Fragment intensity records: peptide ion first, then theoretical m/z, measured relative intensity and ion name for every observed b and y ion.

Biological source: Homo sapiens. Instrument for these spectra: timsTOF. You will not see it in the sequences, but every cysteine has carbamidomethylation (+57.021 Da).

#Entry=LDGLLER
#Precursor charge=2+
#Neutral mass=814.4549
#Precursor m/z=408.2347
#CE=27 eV
m/z  Relative  Ion
286.140  36  b3
417.246  29  y3
530.330  22  y4
587.351  100  y5
641.350  9  b6
702.378  85  y6

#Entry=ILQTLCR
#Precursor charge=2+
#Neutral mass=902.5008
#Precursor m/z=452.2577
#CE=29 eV
m/z  Relative  Ion
335.150  100  y2
448.234  47  y3
549.281  81  y4
677.340  66  y5
790.424  75  y6

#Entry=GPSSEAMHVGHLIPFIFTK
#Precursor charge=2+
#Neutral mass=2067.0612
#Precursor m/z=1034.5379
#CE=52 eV
m/z  Relative  Ion
248.160  99  y2
395.229  100  y3
508.313  56  y4
752.434  28  y6
797.325  34  b8
896.393  57  b9
953.415  19  b10
978.602  45  y8
1172.683  59  y10
1316.642  90  b13

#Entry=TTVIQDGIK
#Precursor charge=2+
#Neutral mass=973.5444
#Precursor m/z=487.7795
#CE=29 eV
m/z  Relative  Ion
302.171  30  b3
317.218  57  y3
432.245  57  y4
543.314  39  b5
560.304  64  y5
658.341  10  b6
673.388  100  y6
715.362  28  b7
772.456  72  y7
828.446  16  b8
873.504  14  y8

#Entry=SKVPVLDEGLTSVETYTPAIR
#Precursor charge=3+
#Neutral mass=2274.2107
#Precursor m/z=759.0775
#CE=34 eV
m/z  Relative  Ion
256.166  58  b5^2
315.203  81  b3
360.706  100  y6^2
456.293  50  y4
463.253  9  b9^2
511.324  65  b5
557.341  92  y5
624.408  18  b6
720.404  57  y6
739.435  94  b7
821.452  27  y7
868.477  57  b8
910.470  61  b17^2
925.499  56  b9
950.494  57  y8
981.015  53  y18^2
1038.583  33  b10
1049.563  54  y9
1325.731  28  b13

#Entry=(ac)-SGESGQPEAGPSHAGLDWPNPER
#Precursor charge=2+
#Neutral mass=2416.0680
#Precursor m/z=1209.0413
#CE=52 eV
m/z  Relative  Ion
612.310  100  y5
798.389  43  y6
814.321  70  b8
1154.559  56  y10
1263.524  33  b13
1334.561  60  b14

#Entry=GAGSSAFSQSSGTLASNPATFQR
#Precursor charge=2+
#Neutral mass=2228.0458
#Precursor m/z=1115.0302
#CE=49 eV
m/z  Relative  Ion
450.246  77  y3
578.257  27  b7
622.331  38  y5
719.383  51  y6
793.348  100  b9
833.426  57  y7
880.380  39  b10
920.458  37  y8
991.496  28  y9
1104.580  66  y10
1262.649  25  y12
1436.713  41  y14

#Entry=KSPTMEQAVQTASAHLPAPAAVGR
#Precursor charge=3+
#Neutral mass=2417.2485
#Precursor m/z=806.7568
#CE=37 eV
m/z  Relative  Ion
369.716  90  y8^2
550.774  95  b10^2
570.336  21  y6
641.373  40  y7
723.894  53  y15^2
738.426  25  y8
840.922  66  b16^2
851.510  9  y9
873.413  69  b8
973.494  100  b19^2
988.569  15  y10
1059.606  50  y11
1102.068  51  y22^2
1430.694  21  b14

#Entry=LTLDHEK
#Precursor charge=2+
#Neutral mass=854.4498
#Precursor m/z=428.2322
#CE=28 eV
m/z  Relative  Ion
276.155  35  y2
413.214  52  y3
528.241  43  y4
580.309  31  b5
641.325  42  y5
709.352  29  b6
742.373  100  y6

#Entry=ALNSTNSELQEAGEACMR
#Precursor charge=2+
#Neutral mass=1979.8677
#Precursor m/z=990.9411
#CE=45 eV
m/z  Relative  Ion
306.159  66  y2
466.190  49  y3
537.227  85  y4
666.270  51  y5
723.291  60  y6
794.328  50  y7
817.369  66  b8
923.371  100  y8
930.453  79  b9
1051.430  73  y9
1164.514  41  y10
1187.554  43  b11
1293.556  55  y11
1494.631  47  y13

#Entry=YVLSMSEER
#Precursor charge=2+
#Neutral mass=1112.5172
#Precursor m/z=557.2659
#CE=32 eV
m/z  Relative  Ion
263.139  30  b2
304.162  36  y2
376.223  16  b3
433.204  32  y3
463.255  24  b4
520.236  18  y4
651.277  25  y5
738.309  100  y6
851.393  91  y7
950.461  21  y8